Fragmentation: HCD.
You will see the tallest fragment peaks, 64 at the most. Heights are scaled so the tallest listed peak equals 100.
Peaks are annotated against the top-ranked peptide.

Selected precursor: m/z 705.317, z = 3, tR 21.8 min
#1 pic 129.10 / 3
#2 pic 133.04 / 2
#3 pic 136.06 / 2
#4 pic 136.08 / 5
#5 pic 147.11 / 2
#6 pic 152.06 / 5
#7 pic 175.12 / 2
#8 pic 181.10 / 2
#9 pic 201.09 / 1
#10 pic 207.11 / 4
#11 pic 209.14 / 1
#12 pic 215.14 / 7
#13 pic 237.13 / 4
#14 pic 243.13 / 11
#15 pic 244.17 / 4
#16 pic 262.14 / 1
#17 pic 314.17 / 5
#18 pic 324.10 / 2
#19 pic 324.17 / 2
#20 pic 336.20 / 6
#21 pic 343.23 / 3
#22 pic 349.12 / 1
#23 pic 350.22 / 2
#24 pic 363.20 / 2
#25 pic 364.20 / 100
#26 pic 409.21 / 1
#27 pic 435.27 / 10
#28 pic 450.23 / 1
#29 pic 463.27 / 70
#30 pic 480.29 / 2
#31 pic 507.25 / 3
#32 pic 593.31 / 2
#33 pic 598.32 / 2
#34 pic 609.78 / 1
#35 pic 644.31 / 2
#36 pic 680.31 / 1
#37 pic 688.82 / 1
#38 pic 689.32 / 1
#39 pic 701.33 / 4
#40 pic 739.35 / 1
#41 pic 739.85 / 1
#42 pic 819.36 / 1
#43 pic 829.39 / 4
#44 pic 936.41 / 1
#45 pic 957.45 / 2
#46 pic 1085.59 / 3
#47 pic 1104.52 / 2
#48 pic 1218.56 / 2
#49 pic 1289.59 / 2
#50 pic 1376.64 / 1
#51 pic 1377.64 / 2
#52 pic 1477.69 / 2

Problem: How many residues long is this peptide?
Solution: Length: 19 residues.

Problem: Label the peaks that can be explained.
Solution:
175.12	y1+
363.20	y3+
450.23	y4+
507.25	y5+
644.31	y6+
701.33	y7+
829.39	y8+
957.45	y9+
1104.52	y10+
1218.56	y11+
609.78	y11++
1289.59	y12+
1376.64	y13+
688.82	y13++
1477.69	y14+
739.35	y14++
819.36	y15++
936.41	y17++
243.13	b2+
314.17	b3+
680.31	y13-NH3++
215.14	a2+
349.12	internal C[Carbamidomethyl]TS
133.04	imm(C(cam))
136.08	imm(Y)
689.32	y13++ isotope
739.85	y14++ isotope
1377.64	y13+ isotope

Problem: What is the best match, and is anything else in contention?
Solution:
1. IEAYC[Carbamidomethyl]TSANFQQGHGSSTR (99%)

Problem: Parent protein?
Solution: Rho guanine nucleotide exchange factor 6 (ARHGEF6, Q15052), residues 663 to 681.

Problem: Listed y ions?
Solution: y1, y3, y4, y5, y6, y7, y8, y9, y10, y11, y12, y13, y14, y15 and y17.

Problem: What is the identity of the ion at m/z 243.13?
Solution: mz=243.13; ion=b2+; description=the first 2 residues (IE), charge 1+